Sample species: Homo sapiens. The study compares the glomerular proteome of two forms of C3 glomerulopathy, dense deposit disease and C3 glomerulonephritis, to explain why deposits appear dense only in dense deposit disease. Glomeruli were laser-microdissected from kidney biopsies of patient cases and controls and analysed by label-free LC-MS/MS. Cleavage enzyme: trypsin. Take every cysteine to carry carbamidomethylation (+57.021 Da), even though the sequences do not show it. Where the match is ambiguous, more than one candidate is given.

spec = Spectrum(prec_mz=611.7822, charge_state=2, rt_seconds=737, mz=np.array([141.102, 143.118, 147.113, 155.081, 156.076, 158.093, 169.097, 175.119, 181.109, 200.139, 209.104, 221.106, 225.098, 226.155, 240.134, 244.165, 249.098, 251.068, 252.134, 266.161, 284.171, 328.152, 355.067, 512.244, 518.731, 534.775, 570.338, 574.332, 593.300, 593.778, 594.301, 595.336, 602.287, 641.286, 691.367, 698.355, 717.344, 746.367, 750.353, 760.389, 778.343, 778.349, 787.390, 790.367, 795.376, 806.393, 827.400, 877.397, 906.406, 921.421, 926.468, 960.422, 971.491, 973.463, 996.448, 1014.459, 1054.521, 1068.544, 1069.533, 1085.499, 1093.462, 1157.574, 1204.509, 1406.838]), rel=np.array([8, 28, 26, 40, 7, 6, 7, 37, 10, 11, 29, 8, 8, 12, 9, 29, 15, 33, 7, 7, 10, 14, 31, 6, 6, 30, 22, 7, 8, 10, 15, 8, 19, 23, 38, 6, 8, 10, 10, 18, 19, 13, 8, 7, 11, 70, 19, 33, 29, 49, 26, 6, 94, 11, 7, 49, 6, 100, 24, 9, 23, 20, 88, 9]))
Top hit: HAHSQSAEAER
Estimated confidence: fairly confident, 90%
Also possible: nothing close
Modifications: none | Elemental formula: C48H75N19O19 | Precursor error: +1.0 ppm | Intensity explained: 15% | Cleavages seen: 5 of 10 | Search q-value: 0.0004 | Species: Homo sapiens | Observed mass: 1221.550 Da | Order not fixed by the main ion series: Q5-E10
What each peak is:
y1: 175.119
y7: 790.367
y8: 877.397
y9: 1014.459
y10: 1085.499
b2: 209.104
y1-NH3: 158.093
y9-H2O: 996.448
b3-H2O: 328.152
a2: 181.109
Likely interfering peptide: EGDDDRTVCR, charge 2, m/z 611.76; its peaks: y5 691.367, y6 806.393, y7 921.421, y9 1093.462